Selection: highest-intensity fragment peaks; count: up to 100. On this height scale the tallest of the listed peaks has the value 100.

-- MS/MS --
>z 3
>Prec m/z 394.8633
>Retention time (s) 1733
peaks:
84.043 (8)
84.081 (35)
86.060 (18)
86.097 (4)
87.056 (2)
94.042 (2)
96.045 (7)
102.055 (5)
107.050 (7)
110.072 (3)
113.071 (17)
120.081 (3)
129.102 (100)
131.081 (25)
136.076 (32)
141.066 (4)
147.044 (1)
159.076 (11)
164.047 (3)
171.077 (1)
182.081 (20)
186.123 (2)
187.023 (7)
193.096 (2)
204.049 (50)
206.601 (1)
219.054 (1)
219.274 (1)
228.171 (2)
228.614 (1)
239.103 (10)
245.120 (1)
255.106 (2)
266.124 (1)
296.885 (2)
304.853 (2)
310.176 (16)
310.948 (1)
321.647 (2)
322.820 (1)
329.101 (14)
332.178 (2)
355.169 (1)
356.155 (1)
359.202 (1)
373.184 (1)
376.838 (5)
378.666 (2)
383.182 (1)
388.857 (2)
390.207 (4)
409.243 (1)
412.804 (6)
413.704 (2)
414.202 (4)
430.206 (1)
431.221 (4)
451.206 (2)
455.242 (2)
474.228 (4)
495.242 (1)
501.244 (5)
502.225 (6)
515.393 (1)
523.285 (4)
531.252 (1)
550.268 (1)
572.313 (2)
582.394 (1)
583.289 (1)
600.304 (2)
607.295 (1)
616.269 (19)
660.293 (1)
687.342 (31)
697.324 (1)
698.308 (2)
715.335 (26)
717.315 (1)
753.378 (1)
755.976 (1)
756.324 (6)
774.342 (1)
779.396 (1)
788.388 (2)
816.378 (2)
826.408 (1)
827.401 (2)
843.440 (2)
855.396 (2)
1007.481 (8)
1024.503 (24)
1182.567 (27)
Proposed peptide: GTDRTENVKY, very strong, 99%
Elemental formula: C49H79N15O19; Theoretical neutral mass: 1181.5677 Da; Precursor mass error: +0.3 ppm; Matched intensity: 39%; Bonds covered: 8 of 9; Protein match: Angiogenic factor with G patch and FHA domains 1 (AGGF1, Q8N302); Location: 152-161; Measured neutral mass: 1181.568 Da
Assigned peaks:
84.043: imm(E-H2O)
84.081: imm(K-NH3)
87.056: imm(N)
102.055: imm(E)
131.081: a(2)
136.076: imm(Y)
141.066: b(2)-H2O
159.076: b(2)
182.081: y(1)
206.601: b(4)-H2O++
310.176: y(2)
321.647: b(6)-H2O++
355.169: TDR-H2O internal
373.184: TDR internal
378.666: b(7)-H2O++
388.857: precursor-H2O+++
409.243: y(3)
430.206: b(4)
455.242: y(7)++
474.228: TDRT internal
501.244: RTEN internal
502.225: DRTE internal
523.285: y(4)
531.252: b(5)
660.293: b(6)
753.378: y(6)
756.324: b(7)-H2O
774.342: b(7)
855.396: b(8)-H2O
1007.481: y(8)-NH3
1024.503: y(8)
1182.567: precursor

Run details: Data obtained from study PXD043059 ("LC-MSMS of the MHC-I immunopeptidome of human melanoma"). This one is from Homo sapiens. Recorded for this sample: extract: MHC class I immunoprecipitated peptides. The peptides went into the measurement without being digested by a protease. Run on orbitrap.